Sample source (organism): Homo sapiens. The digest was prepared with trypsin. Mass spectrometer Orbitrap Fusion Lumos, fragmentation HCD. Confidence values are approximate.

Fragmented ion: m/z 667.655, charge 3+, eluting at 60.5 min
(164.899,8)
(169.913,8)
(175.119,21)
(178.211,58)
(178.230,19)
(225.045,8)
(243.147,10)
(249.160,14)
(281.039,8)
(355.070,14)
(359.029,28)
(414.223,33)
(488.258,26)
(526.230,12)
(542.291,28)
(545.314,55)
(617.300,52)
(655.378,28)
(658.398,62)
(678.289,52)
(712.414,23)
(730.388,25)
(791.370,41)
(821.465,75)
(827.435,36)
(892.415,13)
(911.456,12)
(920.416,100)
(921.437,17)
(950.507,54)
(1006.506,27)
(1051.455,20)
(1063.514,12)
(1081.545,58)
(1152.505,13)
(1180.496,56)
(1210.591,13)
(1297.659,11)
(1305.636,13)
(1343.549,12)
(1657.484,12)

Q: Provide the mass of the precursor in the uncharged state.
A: 1999.943 Da, calculated as (m/z − 1.00728) × 3.

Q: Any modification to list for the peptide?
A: Yes, it is modified: a diglycine remnant of ubiquitin on K13.

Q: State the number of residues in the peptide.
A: 14 residues long.

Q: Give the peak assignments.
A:
m/z 175.119: y1 +R
m/z 545.314: y3 +QK[GG]
m/z 658.398: y4 +L
m/z 821.465: y5 +Y
m/z 950.507: y6 +E
m/z 1081.545: y7 +M
m/z 1210.591: y8 +E
m/z 678.289: b5
m/z 791.370: b6 +L
m/z 920.416: b7 +E
m/z 1051.455: b8 +M
m/z 526.230: b8²⁺
m/z 1180.496: b9 +E
m/z 1343.549: b10 +Y
m/z 892.415: a7
m/z 1152.505: a9

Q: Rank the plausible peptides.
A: ERYDNLEMEYLQK[GG]R (0.99)

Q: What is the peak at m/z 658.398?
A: m/z 658.398 is identified as y4, representing the last 4 residues (LQKR), charge 1+.

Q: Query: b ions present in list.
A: b5, b6, b7, b8, b9 and b10.

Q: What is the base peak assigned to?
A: m/z 920.416 is identified as b7, representing the first 7 residues (ERYDNLE), charge 1+.

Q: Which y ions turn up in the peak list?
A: y1, y3, y4, y5, y6, y7 and y8.